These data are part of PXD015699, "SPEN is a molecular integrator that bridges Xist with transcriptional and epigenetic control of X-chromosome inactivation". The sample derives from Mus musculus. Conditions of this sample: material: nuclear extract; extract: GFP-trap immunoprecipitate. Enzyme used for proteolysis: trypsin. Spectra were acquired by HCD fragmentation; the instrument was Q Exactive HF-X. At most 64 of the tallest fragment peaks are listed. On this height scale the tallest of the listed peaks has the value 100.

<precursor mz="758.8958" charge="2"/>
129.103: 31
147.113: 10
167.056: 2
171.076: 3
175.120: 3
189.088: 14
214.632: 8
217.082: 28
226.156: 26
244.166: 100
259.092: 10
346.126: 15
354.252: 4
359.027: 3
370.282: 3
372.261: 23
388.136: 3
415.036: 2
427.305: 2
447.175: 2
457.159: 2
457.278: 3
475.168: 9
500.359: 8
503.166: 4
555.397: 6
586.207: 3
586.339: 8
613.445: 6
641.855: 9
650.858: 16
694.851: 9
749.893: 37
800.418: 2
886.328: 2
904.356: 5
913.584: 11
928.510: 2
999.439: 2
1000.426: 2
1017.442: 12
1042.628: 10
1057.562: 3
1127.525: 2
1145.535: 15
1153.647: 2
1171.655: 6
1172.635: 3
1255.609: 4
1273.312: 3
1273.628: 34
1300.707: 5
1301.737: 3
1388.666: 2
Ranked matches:
  SEEEEDGKLKKPK (confidence 0.99)
Mods: none
Formula: C64H109N17O25
Monoisotopic mass: 1515.7781 Da
Precursor mass error: -0.7 ppm
Cleavages seen: 9 of 12
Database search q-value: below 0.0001
Protein match: DNA topoisomerase 1 (Top1, Q04750)
Organism: Mus musculus
Precursor neutral mass: 1515.777 Da
Order taken from the database: S1-E2, D6-K8
Annotation:
y1-H2O 129.10
y1 147.11
a2 189.09
b2 217.08
y2-H2O 226.16
y2 244.17
internal EE 259.09
b3 346.13
y3-H2O 354.25
internal KLK 370.28
y3 372.26
internal EEE 388.14
internal GKLK 427.31
a4 447.18
b4-H2O 457.16
b4 475.17
y4 500.36
internal EEED 503.17
y10++ 586.34
y5 613.45
y11-H2O++ 641.86
y11++ 650.86
precursor-H2O++ 749.89
b8 904.36
y8 913.58
b9 1017.44
y9 1042.63
b10-H2O 1127.53
b10 1145.54
b11-H2O 1255.61
b11 1273.63
y11 1300.71